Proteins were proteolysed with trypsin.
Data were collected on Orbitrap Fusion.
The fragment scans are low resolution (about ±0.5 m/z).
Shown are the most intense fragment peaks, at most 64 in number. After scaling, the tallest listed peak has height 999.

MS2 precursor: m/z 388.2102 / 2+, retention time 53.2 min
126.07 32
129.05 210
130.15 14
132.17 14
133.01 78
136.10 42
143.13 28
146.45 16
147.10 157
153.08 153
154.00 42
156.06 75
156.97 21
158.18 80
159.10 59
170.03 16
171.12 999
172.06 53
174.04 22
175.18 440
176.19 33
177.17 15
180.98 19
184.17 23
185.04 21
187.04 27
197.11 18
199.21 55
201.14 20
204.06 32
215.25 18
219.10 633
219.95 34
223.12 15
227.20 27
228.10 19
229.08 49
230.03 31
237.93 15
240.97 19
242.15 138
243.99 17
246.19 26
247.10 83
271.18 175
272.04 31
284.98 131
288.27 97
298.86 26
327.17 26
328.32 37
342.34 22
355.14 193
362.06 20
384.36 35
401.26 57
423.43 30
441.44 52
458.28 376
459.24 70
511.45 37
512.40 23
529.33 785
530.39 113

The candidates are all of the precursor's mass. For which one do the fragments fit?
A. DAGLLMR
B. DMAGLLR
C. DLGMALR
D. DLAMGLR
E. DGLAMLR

B, DMAGLLR. A count of matched b and y ions gives 3 for A, 7 for B, 3 for C, 3 for D and 2 for E.

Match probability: 99%
Matched peaks:
y5	529.33
a2	219.10
y1	175.18
y4	458.28
y2-17	271.18
y5 iso1	530.39
y2	288.27
b2	247.10
y1-17	158.18
y4 iso1	459.24
y3	401.26
b2-18	229.08